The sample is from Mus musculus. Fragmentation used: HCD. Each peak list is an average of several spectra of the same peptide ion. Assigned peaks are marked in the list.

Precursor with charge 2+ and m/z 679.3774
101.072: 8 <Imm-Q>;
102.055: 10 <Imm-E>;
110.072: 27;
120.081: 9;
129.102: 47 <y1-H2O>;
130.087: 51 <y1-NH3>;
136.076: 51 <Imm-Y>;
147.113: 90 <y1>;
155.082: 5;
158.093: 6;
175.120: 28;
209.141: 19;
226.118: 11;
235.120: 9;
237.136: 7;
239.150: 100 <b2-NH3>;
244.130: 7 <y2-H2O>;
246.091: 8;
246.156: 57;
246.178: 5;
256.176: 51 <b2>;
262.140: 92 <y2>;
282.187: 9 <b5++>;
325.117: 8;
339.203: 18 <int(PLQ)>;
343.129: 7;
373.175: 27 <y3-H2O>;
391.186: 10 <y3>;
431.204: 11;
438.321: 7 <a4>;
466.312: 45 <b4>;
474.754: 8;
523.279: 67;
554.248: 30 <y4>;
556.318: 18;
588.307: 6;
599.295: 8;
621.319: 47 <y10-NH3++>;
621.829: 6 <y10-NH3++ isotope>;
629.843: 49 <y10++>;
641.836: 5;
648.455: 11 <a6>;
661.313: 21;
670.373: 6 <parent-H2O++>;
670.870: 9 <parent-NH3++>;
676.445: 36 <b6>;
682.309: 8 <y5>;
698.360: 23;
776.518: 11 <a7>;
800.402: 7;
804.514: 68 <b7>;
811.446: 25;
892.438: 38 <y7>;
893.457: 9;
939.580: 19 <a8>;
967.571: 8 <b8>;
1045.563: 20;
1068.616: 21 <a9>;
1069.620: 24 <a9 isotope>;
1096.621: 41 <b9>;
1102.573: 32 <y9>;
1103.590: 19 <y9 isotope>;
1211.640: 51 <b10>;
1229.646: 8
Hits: {"VRPLPLQYEDK": 0.99}
Modified residues: none
Calculated monoisotopic mass: 1356.7402 Da
Matched intensity: 72%
Backbone bonds with an ion: 9 of 10
Protein's organism: Mus musculus
Stretches of unproven order: P3-L4